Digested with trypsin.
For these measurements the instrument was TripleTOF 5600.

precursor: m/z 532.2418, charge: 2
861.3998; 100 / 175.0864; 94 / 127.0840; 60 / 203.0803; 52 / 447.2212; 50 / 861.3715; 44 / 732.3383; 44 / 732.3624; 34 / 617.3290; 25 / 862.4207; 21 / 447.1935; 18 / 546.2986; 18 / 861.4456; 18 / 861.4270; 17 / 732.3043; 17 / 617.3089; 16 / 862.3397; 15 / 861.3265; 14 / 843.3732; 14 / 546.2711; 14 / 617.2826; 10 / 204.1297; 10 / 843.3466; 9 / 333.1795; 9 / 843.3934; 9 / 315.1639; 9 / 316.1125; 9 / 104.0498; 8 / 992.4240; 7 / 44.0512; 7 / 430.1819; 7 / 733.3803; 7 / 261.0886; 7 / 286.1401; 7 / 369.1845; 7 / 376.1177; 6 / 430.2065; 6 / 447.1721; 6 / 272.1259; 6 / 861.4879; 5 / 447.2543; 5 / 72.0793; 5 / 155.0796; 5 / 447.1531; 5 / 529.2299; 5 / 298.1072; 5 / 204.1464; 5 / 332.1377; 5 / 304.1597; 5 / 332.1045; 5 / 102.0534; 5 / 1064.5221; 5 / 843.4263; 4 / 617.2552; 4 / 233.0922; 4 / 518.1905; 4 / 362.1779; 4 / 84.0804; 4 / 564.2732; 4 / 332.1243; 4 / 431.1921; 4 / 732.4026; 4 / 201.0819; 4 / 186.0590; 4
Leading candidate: AMEDAVNEGK, probability 0.99
Mods: none; Species: Limosilactobacillus reuteri; Observed mass: 1062.469 Da; Stretches of unproven order: G9-K10
Matched peaks:
- a1, 44.05
- immonium V, 72.08
- immonium K-NH3, 84.08
- immonium E, 102.05
- a2, 175.09
- b2, 203.08
- y2, 204.13
- ME-CO internal, 233.09
- ME internal, 261.09
- DAV internal, 286.14
- EDA-H2O internal, 298.11
- y3-H2O, 315.16
- EDA internal, 316.11
- b3, 332.12
- y3, 333.18
- MED internal, 376.12
- y4-NH3, 430.18
- y8^2, 431.19
- b4, 447.15
- y4, 447.22
- b5, 518.19
- y5, 546.30
- b6, 617.26
- y6, 617.33
- y7, 732.36
- b8-NH3, 843.35
- y8-H2O, 843.39
- y8, 861.40
- y9, 992.42